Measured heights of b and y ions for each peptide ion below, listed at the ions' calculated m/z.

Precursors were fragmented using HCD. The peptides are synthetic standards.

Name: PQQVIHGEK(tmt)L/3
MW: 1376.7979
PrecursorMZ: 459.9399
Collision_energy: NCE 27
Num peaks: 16
132.102 17 y1
226.119 45 b2
352.198 35 b6²⁺
354.177 14 b3
380.709 14 b7²⁺
406.745 61 y5²⁺
445.230 10 b8²⁺
453.246 37 b4
463.287 25 y6²⁺
489.360 20 y2
512.821 17 y7²⁺
566.330 25 b5
576.851 100 y8²⁺
618.402 8 y3
640.880 88 y9²⁺
675.424 79 y4

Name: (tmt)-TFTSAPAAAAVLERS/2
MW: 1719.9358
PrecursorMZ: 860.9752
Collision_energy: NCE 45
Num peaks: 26
106.050 2 y1
262.151 52 y2
331.218 100 b1
391.194 10 y3
408.732 2 y8²⁺
444.251 3 y9²⁺
478.286 47 b2
504.278 9 y4
579.334 43 b3
603.346 7 y5
622.336 7 y13²⁺
666.366 50 b4
674.383 6 y6
737.403 84 b5
745.420 5 y7
816.457 5 y8
834.456 4 b6
887.495 4 y9
905.493 15 b7
976.530 10 b8
984.547 14 y10
1047.567 6 b9
1055.584 10 y11
1118.604 4 b10
1142.616 5 y12
1243.664 4 y13

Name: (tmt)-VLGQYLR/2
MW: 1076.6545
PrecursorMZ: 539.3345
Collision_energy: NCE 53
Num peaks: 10
175.119 100 y1
288.203 13 y2
329.239 95 b1
442.323 49 b2
451.266 6 y3
499.344 65 b3
579.325 1 y4
627.403 36 b4
636.346 6 y5
749.430 5 y6

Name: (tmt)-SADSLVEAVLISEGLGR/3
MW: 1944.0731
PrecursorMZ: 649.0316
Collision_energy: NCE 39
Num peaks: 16
175.119 9 y1
232.140 12 y2
402.246 39 y4
531.289 16 y5
590.298 29 b4
618.321 55 y6
703.382 100 b5
731.405 53 y7
802.451 33 b6
844.489 41 y8
931.493 24 b7
943.557 18 y9
1002.531 45 b8
1014.594 11 y10
1101.599 14 b9
1143.637 10 y11

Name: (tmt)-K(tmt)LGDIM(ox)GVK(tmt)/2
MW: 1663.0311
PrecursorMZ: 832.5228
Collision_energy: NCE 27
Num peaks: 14
376.276 55 y1
475.344 4 y2
532.366 18 y3
587.428 34 b1
644.889 12 b8²⁺
679.401 10 y4
700.512 15 b2
792.485 73 y5
872.561 100 b4
964.534 12 y7
985.645 11 b5
1077.618 14 y8
1132.680 6 b6
1288.770 13 b8

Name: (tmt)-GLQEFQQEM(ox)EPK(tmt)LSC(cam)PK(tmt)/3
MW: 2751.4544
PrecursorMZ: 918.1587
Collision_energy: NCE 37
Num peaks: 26
287.192 20 b1
376.276 12 y1
400.276 27 b2
473.328 76 y2
528.334 30 b3
633.359 19 y3
644.397 100 y7²⁺
657.377 47 b4
708.918 11 y8²⁺
720.391 32 y4
782.436 1 y9²⁺
804.445 26 b5
833.475 16 y5
846.957 2 y10²⁺
910.986 1 y11²⁺
932.504 24 b6
960.500 2 b12²⁺
975.015 1 y12²⁺
1017.043 6 b13²⁺
1048.550 2 y13²⁺
1060.562 12 b7
1189.605 15 b8
1287.786 11 y7
1336.641 1 b9
1416.828 1 y8
1465.683 2 b10

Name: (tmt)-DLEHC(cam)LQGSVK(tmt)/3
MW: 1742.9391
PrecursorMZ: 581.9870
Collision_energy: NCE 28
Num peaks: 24
345.197 2 b1
362.695 23 b4²⁺
374.232 3 y5²⁺
376.276 25 y1
430.774 2 y6²⁺
442.710 100 b5²⁺
458.281 2 b2
475.344 14 y2
499.252 45 b6²⁺
510.789 4 y7²⁺
562.376 16 y3
563.282 61 b7²⁺
579.319 5 y8²⁺
587.324 17 b3
591.792 15 b8²⁺
619.398 67 y4
635.308 5 b9²⁺
684.843 1 b10²⁺
724.383 15 b4
747.456 27 y5
860.540 10 y6
884.413 3 b5
997.497 2 b6
1020.571 2 y7

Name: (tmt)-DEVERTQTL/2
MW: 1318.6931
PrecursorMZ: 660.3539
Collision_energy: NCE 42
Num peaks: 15
132.102 17 y1
233.150 19 y2
345.197 63 b1
429.730 34 b5²⁺
474.240 80 b2
480.253 7 b6²⁺
544.283 14 b7²⁺
573.308 100 b3
594.807 14 b8²⁺
618.357 35 y5
702.351 82 b4
747.400 7 y6
846.468 31 y7
959.500 9 b6
975.511 62 y8

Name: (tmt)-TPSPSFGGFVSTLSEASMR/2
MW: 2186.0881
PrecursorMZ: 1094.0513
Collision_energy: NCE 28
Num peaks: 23
175.119 9 y1
331.218 100 b1
393.191 4 y3
464.229 21 y4
515.303 22 b3
680.303 5 y6
699.387 5 b5
836.904 22 y16²⁺
846.456 6 b6
903.477 2 b7
928.946 51 y18²⁺
981.467 11 y9
1080.535 8 y10
1107.567 6 b9
1206.636 8 b10
1227.604 4 y11
1284.625 5 y12
1293.668 4 b11
1341.647 10 y13
1488.715 5 y14
1507.799 4 b13
1672.800 8 y16
1856.885 22 y18

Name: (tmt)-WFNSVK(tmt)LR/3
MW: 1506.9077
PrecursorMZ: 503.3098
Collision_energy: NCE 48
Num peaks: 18
175.119 100 y1
288.203 14 y2
323.234 2 y3²⁺
372.768 2 y4²⁺
416.250 43 b1
473.306 4 y6²⁺
546.840 6 y7²⁺
563.318 23 b2
610.863 2 b6²⁺
645.461 2 y3
667.405 2 b7²⁺
677.361 20 b3
744.529 1 y4
764.393 14 b4
831.561 3 y5
863.461 5 b5
945.604 5 y6
1092.673 5 y7

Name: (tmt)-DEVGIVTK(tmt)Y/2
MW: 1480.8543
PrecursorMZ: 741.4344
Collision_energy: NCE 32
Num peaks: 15
345.197 51 b1
474.240 91 b2
539.339 33 y2
573.308 58 b3
630.330 61 b4
640.387 68 y3
650.897 65 b8²⁺
739.455 70 y4
743.414 100 b5
842.482 59 b6
852.539 18 y5
909.561 82 y6
943.530 22 b7
1008.629 34 y7
1137.672 30 y8

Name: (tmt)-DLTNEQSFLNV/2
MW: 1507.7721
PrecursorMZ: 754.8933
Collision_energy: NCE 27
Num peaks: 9
232.129 82 y2
345.213 31 y3
559.329 9 b3
673.372 24 b4
802.414 45 b5
930.473 84 b6
1017.505 80 b7
1164.573 100 b8
1277.657 76 b9